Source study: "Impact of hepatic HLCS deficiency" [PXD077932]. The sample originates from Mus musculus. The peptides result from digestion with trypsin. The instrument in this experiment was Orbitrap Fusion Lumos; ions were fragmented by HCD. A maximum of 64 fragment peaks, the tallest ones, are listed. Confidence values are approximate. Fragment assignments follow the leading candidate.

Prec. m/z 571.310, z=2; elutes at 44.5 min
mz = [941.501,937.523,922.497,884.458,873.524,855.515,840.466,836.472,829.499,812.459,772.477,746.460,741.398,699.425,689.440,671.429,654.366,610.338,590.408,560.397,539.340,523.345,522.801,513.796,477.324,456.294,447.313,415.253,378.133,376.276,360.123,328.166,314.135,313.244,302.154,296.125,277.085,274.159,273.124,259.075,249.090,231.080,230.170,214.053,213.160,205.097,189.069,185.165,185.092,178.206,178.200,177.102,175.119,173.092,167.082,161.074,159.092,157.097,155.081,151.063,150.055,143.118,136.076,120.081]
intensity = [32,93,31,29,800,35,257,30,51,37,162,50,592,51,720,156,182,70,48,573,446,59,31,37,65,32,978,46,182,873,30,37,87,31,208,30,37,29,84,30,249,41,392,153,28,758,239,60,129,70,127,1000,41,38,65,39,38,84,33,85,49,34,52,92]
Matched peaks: y1 (376.28) | y2 (539.34) | y3 (654.37) | y4 (741.40) | y5 (840.47) | b2 (189.07) | b3 (302.15) | a2 (161.07) | a3 (274.16) | immonium Y (136.08) | intact tag (230.17)
Ranking:
1. MGIVSDYK(tmt) [high, 99%]
PTMs: a TMT 6/10/11-plex tag on K8 | Formula: C48[13C]4H85N10[15N]O15S | Bonds covered: 6 of 7 | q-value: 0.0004 | Taxon: Mus musculus | Measured neutral mass: 1140.605 Da